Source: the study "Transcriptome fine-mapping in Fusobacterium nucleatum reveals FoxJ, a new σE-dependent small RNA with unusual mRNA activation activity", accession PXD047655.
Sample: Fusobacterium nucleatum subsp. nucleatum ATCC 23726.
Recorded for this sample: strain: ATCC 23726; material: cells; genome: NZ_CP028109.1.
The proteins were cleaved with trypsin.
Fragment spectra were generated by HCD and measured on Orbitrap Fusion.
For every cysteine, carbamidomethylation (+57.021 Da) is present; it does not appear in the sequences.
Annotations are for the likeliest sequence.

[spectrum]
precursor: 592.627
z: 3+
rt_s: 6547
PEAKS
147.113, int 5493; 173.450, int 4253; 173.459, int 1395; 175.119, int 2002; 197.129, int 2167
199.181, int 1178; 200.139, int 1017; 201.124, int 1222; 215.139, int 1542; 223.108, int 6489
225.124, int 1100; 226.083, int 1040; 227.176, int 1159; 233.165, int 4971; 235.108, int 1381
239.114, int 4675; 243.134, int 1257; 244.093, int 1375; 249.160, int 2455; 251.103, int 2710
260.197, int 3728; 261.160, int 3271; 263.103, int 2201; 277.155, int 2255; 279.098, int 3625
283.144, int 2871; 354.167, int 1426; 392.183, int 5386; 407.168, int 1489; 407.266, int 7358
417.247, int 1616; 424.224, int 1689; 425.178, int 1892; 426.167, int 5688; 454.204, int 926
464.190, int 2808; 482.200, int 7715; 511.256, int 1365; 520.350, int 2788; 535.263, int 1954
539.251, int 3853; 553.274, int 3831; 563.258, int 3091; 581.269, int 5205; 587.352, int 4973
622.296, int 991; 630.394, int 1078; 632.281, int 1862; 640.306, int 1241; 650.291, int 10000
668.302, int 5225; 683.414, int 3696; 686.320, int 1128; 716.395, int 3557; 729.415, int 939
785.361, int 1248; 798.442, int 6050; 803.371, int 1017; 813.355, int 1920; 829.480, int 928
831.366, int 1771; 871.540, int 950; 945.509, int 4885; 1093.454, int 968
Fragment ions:
b7-H2O 650.291
b5 482.200
y3 407.266
int. SY-CO 223.108
y6 798.442
int. YFD 426.167
y1 147.113
int. DYI 392.183
b7 668.302
b6 581.269
int. IF-CO 233.165
y7 945.509
b2 239.114
int. FDYI 539.251
a6 553.274
y2 260.197
y5 683.414
int. DY 279.098
int. IF 261.160
b6-H2O 563.258
b5-H2O 464.190
y4 520.350
int. SY 251.103
int. YI-CO 249.160
int. YI 277.155
int. FD 263.103
b8-H2O 813.355
b4 425.178
b8 831.366
int. YIF 424.224
b4-H2O 407.168
int. FD-CO 235.108
int. GEG 244.093
a7 640.306
int. GEG-H2O 226.083
a8 803.371
b10 1093.454
a5 454.204
What it could be:
1. HTGEGVSYFDYIFIK: almost certain
Modifications: none
Elemental formula: C85H118N18O24
Bond coverage: 12 of 14
Source protein: SH3b domain-containing protein (HMPREF0397_0745, D5RC10)
Position in protein: 58-72
Species: Fusobacterium nucleatum
Neutral mass: 1774.859 Da